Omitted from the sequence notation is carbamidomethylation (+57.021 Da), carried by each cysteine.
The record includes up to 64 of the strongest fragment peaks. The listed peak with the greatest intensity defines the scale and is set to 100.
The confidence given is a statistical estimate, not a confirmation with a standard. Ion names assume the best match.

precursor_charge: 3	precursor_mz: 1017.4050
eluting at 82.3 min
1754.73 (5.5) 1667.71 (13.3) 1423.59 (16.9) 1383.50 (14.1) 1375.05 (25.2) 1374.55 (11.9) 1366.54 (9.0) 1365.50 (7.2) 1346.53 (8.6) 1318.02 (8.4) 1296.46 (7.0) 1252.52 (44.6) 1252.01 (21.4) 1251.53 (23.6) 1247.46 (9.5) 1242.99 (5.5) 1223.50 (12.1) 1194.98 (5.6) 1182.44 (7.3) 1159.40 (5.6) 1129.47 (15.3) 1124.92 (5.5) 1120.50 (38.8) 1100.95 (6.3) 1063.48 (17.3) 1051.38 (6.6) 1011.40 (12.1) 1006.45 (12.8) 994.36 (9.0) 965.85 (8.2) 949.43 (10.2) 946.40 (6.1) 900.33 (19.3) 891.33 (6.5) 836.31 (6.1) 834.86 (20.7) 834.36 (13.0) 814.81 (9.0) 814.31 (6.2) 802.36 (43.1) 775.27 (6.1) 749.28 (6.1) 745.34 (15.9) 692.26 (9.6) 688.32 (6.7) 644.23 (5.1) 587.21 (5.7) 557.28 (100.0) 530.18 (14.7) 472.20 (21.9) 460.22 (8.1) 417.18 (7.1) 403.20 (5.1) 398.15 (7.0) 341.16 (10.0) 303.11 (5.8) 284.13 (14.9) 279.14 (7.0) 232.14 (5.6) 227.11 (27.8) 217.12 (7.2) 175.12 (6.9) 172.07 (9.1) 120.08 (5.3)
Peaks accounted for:
immonium F 120.08
b3 172.07
y1 175.12
y2 232.14
y7++ 279.14
b4 303.11
y5 403.20
internal PFGD 417.18
y6 460.22
b7-H2O 530.18
y7 557.28
b8-H2O 587.21
b9-H2O 644.23
y8 688.32
b16++ 692.26
y9 745.34
b10-H2O 775.27
y10 802.36
b18++ 814.31
b18++ isotope 814.81
y19++ 834.36
y19++ isotope 834.86
b20-H2O++ 891.33
b20++ 900.33
y21++ 946.40
y11 949.43
b21++ 965.85
b22++ 994.36
y12 1006.45
parent-H2O+++ 1011.40
b24++ 1051.38
y13 1063.48
y24++ 1100.95
y14 1120.50
b25++ 1124.92
y25++ 1129.47
b14 1159.40
y26++ 1194.98
y27++ 1223.50
y28-H2O++ 1242.99
b28++ 1247.46
y15 1251.53
y28++ 1252.01
y28++ isotope 1252.52
b15 1296.46
b16-H2O 1365.50
y16 1366.54
y31++ 1374.55
y31++ isotope 1375.05
b16 1383.50
y17 1423.59
y19 1667.71
y20 1754.73
Proposed peptide: GGGMGGMGGMGGHDHSPFGDMGGGFGGMPGGGGGR
Certainty: confident
Mods: none; Formula: C122H180N42O41S5; Mass error: +1.2 ppm; Intensity explained: 85%; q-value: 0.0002; Species: Phaffia rhodozyma

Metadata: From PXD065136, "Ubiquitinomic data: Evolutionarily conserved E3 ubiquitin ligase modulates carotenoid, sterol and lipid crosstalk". Organism of origin: Phaffia rhodozyma. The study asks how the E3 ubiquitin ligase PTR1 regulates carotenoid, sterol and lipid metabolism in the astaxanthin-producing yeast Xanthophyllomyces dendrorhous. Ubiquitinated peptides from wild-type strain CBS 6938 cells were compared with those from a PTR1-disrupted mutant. Experimental condition: strain: CBS 6938; genotype: wild type; material: cells; time: 12 h culture; extract: K-ε-GG ubiquitin remnant peptide enrichment. Peptides were generated by digestion with trypsin. Mass spectrometer Q Exactive HF-X, fragmentation HCD.